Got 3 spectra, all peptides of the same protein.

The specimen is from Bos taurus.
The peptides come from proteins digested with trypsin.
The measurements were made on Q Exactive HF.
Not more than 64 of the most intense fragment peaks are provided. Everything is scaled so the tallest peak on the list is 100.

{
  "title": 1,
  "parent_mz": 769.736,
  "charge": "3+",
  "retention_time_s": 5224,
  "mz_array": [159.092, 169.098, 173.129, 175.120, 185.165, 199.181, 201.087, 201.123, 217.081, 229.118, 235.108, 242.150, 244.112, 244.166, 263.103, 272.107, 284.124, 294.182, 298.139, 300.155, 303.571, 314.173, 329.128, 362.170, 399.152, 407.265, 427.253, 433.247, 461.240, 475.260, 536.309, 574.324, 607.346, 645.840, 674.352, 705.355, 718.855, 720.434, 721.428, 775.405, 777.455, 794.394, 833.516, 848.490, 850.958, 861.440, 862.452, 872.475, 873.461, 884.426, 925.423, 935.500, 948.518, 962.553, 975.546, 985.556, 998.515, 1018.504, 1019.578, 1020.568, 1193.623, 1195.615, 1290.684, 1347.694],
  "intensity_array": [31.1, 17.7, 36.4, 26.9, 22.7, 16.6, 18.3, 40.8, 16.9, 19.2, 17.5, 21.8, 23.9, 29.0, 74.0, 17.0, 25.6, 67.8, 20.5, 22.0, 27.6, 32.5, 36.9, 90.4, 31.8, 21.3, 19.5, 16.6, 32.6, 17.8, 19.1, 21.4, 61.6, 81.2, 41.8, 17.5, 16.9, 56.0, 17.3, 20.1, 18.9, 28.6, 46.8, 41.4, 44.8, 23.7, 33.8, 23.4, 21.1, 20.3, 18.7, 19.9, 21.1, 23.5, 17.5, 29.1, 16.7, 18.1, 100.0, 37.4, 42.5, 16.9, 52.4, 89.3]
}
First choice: FDVVLADTVGPC(+71.04)GELLAEIFK (confident)
Annotated peaks: 173.129 internal TV-28, 201.087 internal AE, 201.123 internal TV, 217.081 internal DT, 235.108 a2, 244.112 internal PC(+71.04)-28, 263.103 b2, 272.107 internal PC(+71.04), 294.182 y2, 300.155 internal LAD, 314.173 internal DVV, 329.128 internal GPC(+71.04), 362.170 b3, 407.265 y3, 427.253 internal DVVL, 433.247 a4, 461.240 b4, 536.309 y4, 574.324 b5, 607.346 y5, 645.840 y11^2+, 674.352 y12^2+, 720.434 y6, 833.516 y7, 861.440 b8, 962.553 y8, 1019.578 y9, 1193.623 y10, 1290.684 y11, 1347.694 y12

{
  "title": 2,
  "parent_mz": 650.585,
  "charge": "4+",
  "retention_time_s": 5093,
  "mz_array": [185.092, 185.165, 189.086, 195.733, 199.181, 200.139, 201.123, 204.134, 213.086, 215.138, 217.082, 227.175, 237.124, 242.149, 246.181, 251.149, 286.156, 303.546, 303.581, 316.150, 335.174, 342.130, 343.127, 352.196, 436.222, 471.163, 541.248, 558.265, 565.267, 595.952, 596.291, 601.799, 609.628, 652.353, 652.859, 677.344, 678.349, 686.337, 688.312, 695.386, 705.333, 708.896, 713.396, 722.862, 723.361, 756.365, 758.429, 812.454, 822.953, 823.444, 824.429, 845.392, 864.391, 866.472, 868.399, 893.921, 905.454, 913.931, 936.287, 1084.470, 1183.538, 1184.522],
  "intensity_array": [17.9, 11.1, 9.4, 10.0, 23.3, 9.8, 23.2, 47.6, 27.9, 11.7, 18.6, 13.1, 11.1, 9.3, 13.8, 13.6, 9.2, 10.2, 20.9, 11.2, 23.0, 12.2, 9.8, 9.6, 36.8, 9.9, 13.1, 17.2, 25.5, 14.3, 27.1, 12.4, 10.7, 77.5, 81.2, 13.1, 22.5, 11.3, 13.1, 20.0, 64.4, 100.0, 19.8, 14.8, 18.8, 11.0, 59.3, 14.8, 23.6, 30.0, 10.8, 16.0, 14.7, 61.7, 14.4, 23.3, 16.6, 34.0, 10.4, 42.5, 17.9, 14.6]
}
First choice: KWDQFYSEVLGRPTTLLETMGK (confident)
Annotated peaks: 189.086 internal SE-28, 199.181 internal LL-28, 204.134 y2, 215.138 internal TL, 217.082 internal SE, 227.175 internal LL, 316.150 internal SEV, 335.174 y3, 436.222 y4, 558.265 b4, 565.267 y5, 652.353 y12^2+, 652.859 y12^2+ M+1, 678.349 y6, 688.312 b5-17, 705.333 b5, 708.896 y13^2+, 758.429 y14^2+, 822.953 y15^2+, 866.472 y16^2+, 868.399 b6, 1084.470 b8, 1183.538 b9

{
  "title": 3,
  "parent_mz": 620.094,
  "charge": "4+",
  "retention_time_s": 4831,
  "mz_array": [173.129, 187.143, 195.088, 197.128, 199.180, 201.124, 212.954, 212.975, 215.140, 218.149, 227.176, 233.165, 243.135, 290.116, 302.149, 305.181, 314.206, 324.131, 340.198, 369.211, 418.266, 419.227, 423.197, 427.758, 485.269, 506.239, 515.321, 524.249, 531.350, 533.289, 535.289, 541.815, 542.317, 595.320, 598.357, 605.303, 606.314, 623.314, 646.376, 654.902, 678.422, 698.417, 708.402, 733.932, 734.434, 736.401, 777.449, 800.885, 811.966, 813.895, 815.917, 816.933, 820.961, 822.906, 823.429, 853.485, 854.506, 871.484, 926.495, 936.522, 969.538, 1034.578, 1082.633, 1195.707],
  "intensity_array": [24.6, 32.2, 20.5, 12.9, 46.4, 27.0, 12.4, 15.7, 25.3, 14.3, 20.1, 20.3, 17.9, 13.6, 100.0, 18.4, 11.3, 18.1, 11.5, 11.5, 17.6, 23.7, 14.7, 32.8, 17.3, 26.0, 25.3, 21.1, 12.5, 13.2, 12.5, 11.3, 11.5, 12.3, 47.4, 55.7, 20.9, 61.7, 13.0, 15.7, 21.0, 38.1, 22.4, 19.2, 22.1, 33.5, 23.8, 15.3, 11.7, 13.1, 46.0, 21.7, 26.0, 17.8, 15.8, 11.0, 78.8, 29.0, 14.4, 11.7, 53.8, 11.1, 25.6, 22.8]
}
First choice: GHEVTVLTSSASILIDPNKPSAIK (confident)
Annotated peaks: 195.088 b2, 199.180 internal IL-28, 201.124 y4-17^2+, 215.140 y6^3+, 227.176 internal IL, 314.206 y3-17, 324.131 b3, 340.198 internal PNK, 369.211 internal PSAI, 418.266 y4, 419.227 b8^2+, 423.197 b4, 427.758 y8^2+, 485.269 y9^2+, 506.239 b5-18, 515.321 y5, 524.249 b5, 541.815 y10^2+, 542.317 y10^2+ M+1, 595.320 a6, 598.357 y11^2+, 605.303 b6-18, 623.314 b6, 646.376 y12-17^2+, 654.902 y12^2+, 698.417 y13^2+, 708.402 a7, 733.932 y14^2+, 734.434 y14^2+ M+1, 736.401 b7, 777.449 y15^2+, 811.966 y16-18^2+, 820.961 y16^2+, 854.506 y8, 871.484 y17^2+, 969.538 y9, 1082.633 y10, 1195.707 y11

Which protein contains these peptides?
UDP-glucuronosyltransferase (LOC100138004, E1BBB3).

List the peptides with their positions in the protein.
GHEVTVLTSSASILIDPNKPSAIK (53-76), FDVVLADTVGPCGELLAEIFK (147-167), KWDQFYSEVLGRPTTLLETMGK (233-254).

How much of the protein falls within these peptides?
67 of the 531 residues, or 13%.